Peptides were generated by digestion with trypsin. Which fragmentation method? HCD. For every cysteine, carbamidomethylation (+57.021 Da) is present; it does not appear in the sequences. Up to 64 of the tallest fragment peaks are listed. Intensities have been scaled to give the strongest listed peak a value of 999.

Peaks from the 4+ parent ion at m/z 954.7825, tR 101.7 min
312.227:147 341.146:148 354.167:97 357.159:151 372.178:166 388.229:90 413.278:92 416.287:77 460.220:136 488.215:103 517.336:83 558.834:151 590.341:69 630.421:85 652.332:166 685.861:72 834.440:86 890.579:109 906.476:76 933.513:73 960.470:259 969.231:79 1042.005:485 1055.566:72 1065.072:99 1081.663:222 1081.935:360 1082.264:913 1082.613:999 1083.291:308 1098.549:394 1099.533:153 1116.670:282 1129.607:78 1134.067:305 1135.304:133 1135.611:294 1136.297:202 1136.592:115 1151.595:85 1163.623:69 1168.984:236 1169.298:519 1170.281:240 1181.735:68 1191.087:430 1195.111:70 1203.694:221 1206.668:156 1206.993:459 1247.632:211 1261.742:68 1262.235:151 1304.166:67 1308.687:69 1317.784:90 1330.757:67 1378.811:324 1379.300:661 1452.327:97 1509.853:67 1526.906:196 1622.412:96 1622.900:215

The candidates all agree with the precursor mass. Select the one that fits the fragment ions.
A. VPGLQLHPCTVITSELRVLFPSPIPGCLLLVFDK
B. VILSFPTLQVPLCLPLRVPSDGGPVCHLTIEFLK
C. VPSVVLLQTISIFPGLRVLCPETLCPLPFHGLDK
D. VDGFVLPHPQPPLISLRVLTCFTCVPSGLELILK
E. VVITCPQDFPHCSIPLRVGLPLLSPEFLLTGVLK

Which one? E, VVITCPQDFPHCSIPLRVGLPLLSPEFLLTGVLK.

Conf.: 0.99
Peak labels:
b3: 312.227
int. PQD: 341.146
b4: 413.278
y4: 416.287
int. PQDF: 488.215
y5: 517.336
y10^2+: 558.834
y6: 630.421
y8: 890.579
y20^2+: 1081.663
y29^3+: 1081.935
y29^3+ 13C: 1082.264
y10: 1116.670
b20-H2O^2+: 1136.592
y31^3+: 1168.984
y22^2+: 1181.735
y11: 1203.694
y32^3+: 1206.668
y32^3+ 13C: 1206.993
y23^2+: 1261.742
y23^2+ 13C: 1262.235
y25^2+: 1378.811
y26^2+: 1452.327
y27^2+: 1509.853
y14: 1526.906
y29^2+: 1622.412
y29^2+ 13C: 1622.900